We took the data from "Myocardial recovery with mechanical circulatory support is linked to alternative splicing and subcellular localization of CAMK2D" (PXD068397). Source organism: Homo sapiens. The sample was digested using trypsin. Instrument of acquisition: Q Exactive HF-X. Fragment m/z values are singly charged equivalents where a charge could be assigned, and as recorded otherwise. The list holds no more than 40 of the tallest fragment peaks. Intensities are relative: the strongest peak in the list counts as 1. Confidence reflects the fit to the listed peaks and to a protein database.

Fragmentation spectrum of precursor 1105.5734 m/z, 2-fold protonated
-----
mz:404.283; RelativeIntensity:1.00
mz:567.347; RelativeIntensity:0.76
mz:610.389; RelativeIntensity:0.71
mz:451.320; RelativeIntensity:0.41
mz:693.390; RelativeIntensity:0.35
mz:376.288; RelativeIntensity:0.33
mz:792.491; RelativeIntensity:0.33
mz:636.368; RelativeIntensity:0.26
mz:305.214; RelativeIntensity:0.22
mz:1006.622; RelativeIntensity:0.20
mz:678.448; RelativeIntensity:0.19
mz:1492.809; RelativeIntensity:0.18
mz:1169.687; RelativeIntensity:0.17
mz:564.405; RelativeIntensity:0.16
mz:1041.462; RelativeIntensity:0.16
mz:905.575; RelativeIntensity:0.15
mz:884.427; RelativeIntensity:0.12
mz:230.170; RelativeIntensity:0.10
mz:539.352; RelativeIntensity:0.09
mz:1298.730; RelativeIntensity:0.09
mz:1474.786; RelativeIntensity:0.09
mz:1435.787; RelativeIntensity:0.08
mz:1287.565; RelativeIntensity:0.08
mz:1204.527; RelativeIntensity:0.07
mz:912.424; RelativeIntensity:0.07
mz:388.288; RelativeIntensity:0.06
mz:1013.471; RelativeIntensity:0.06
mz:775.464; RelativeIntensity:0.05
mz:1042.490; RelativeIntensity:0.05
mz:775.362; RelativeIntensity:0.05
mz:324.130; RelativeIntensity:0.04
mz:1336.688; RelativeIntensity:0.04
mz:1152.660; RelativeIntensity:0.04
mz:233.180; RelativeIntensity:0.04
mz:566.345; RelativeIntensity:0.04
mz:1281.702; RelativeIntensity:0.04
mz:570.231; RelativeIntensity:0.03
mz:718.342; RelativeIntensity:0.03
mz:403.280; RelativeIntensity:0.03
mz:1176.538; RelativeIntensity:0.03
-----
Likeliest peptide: (tmtpro)-VYC(triox)GHEYTINNLK(tmtpro)
Posterior probability: 90%
Next best: none in contention
Modified residues: a TMTpro tag on the N-terminus, trioxidation on C3 and a TMTpro tag on K13; Formula: C85[13C]14H154N20[15N]4O30S; Error: -0.5 ppm; Matched intensity: 75%; Bonds covered: 12 of 12; Neutral mass: 2209.132 Da; Order not fixed by the main ion series: none
Ion assignments:
-----
mz:404.283; RelativeIntensity:1.00; assignment:b1
mz:567.347; RelativeIntensity:0.76; assignment:b2
mz:610.389; RelativeIntensity:0.71; assignment:unassigned
mz:451.320; RelativeIntensity:0.41; assignment:y1
mz:693.390; RelativeIntensity:0.35; assignment:unassigned
mz:376.288; RelativeIntensity:0.33; assignment:a1
mz:792.491; RelativeIntensity:0.33; assignment:y4
mz:636.368; RelativeIntensity:0.26; assignment:unassigned
mz:305.214; RelativeIntensity:0.22; assignment:cleaved tag
mz:1006.622; RelativeIntensity:0.20; assignment:y6
mz:678.448; RelativeIntensity:0.19; assignment:y3
mz:1492.809; RelativeIntensity:0.18; assignment:y10
mz:1169.687; RelativeIntensity:0.17; assignment:y7
mz:564.405; RelativeIntensity:0.16; assignment:y2
mz:1041.462; RelativeIntensity:0.16; assignment:b6
mz:905.575; RelativeIntensity:0.15; assignment:y5
mz:884.427; RelativeIntensity:0.12; assignment:a5
mz:230.170; RelativeIntensity:0.10; assignment:unassigned
mz:539.352; RelativeIntensity:0.09; assignment:a2
mz:1298.730; RelativeIntensity:0.09; assignment:y8
mz:1474.786; RelativeIntensity:0.09; assignment:y10-H2O
mz:1435.787; RelativeIntensity:0.08; assignment:y9
mz:1287.565; RelativeIntensity:0.08; assignment:b8-H2O
mz:1204.527; RelativeIntensity:0.07; assignment:b7
mz:912.424; RelativeIntensity:0.07; assignment:b5
mz:388.288; RelativeIntensity:0.06; assignment:unassigned
mz:1013.471; RelativeIntensity:0.06; assignment:a6
mz:775.464; RelativeIntensity:0.05; assignment:y4-NH3
mz:1042.490; RelativeIntensity:0.05; assignment:unassigned
mz:775.362; RelativeIntensity:0.05; assignment:b4
mz:324.130; RelativeIntensity:0.04; assignment:internal GHE
mz:1336.688; RelativeIntensity:0.04; assignment:unassigned
mz:1152.660; RelativeIntensity:0.04; assignment:y7-NH3
mz:233.180; RelativeIntensity:0.04; assignment:unassigned
mz:566.345; RelativeIntensity:0.04; assignment:unassigned
mz:1281.702; RelativeIntensity:0.04; assignment:y8-NH3
mz:570.231; RelativeIntensity:0.03; assignment:unassigned
mz:718.342; RelativeIntensity:0.03; assignment:b3
mz:403.280; RelativeIntensity:0.03; assignment:unassigned
mz:1176.538; RelativeIntensity:0.03; assignment:a7
-----